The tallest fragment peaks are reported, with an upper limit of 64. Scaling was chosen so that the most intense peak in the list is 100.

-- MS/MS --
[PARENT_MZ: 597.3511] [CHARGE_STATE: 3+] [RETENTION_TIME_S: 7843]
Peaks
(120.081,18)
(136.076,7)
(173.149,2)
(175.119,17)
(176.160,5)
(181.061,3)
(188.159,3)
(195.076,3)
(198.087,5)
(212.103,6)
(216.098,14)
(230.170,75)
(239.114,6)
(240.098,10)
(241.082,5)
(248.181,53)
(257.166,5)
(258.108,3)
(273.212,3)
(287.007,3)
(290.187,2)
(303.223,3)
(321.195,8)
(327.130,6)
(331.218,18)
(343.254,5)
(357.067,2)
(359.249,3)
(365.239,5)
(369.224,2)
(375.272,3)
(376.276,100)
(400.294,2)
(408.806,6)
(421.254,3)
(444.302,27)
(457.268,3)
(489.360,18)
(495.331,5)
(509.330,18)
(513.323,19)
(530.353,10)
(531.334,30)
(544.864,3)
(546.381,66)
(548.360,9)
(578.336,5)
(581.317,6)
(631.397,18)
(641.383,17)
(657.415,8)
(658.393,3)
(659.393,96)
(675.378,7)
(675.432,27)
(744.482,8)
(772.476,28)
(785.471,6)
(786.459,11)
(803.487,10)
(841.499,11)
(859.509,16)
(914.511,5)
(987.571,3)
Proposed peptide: [+229.1629]-TLSQLSQQEGIK[+229.1629]
Probability correct: 99%
Modified residues: a TMT 6/10/11-plex tag on the N-terminus and a TMT 6/10/11-plex tag on K12 | Formula: C72[13C]8H138N18[15N]2O25 | Theoretical neutral mass: 1789.0351 Da | Explained intensity: 70% | Bonds covered: 10 of 11 | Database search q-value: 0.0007 | Protein's organism: Homo sapiens | Observed mass: 1789.031 Da | Residues whose order the peaks leave open: Q8-E9
Ions assigned: 198.087 -> int. SQ-H2O, 216.098 -> int. SQ, 230.170 -> whole tag, 240.098 -> int. QE-H2O, 258.108 -> int. QE, 303.223 -> a1+, 331.218 -> b1+, 359.249 -> y1-NH3+, 376.276 -> y1+, 444.302 -> b2+, 457.268 -> y6-H2O++, 489.360 -> y2+, 513.323 -> b3-H2O+, 531.334 -> b3+, 546.381 -> y3+, 631.397 -> a4+, 641.383 -> b4-H2O+, 657.415 -> y4-H2O+, 658.393 -> y4-NH3+, 659.393 -> b4+, 744.482 -> a5+, 772.476 -> b5+, 785.471 -> y5-H2O+, 786.459 -> y5-NH3+, 803.487 -> y5+, 841.499 -> b6-H2O+, 859.509 -> b6+, 914.511 -> y6-NH3+, 987.571 -> b7+

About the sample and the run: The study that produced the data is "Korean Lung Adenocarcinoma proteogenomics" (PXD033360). The sample derives from Homo sapiens. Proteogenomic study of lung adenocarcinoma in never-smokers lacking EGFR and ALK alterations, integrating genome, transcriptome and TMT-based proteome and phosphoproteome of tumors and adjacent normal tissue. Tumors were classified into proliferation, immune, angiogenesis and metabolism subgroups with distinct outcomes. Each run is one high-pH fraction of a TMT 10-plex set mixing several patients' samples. Conditions of this sample: material: lung tissue; clinical group: never-smoker lung adenocarcinoma without EGFR or ALK alteration; extract: tryptic peptides, high-pH reversed-phase fraction, global proteome; fraction: 4. Digestion of the proteins employed trypsin. Acquisition: HCD on Q Exactive.